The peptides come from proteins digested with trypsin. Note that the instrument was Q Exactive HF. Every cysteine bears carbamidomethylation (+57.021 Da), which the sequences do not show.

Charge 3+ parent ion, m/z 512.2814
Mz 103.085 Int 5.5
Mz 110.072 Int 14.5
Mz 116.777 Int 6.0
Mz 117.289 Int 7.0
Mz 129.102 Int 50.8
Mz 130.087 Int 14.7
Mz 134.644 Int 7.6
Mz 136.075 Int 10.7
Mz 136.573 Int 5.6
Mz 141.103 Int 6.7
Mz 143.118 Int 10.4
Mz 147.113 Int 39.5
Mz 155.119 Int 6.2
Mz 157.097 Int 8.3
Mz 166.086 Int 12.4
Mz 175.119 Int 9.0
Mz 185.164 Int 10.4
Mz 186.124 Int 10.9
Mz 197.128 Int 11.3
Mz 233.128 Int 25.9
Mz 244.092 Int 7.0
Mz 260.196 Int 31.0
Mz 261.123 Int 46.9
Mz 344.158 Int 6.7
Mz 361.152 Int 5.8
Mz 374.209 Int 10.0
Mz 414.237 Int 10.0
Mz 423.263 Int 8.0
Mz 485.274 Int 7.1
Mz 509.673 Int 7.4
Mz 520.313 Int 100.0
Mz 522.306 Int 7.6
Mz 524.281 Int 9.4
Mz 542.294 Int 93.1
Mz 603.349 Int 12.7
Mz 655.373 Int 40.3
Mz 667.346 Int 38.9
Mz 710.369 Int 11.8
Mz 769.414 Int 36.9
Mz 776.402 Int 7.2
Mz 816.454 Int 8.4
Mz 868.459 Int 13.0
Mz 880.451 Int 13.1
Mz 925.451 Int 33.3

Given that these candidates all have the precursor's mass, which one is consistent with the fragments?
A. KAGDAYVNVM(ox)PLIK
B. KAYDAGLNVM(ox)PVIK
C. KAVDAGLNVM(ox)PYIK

Candidate C: KAVDAGLNVM(ox)PYIK.

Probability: 99%
Assignments: y4 (520.313), b6 (542.294), y1-H2O (129.102), int. PY (261.123), b7 (655.373), y1 (147.113), y5 (667.346), b8 (769.414), y2 (260.196), int. PY-CO (233.128), y1-NH3 (130.087), y7 (880.451), y5-CH4SO (603.349), imm(Y) (136.075), b4 (414.237), int. PYI (374.209), b6-H2O (524.281), y3 (423.263), b5 (485.274), int. DAG (244.092), b3-H2O++ (141.103), int. NVM(ox) (361.152)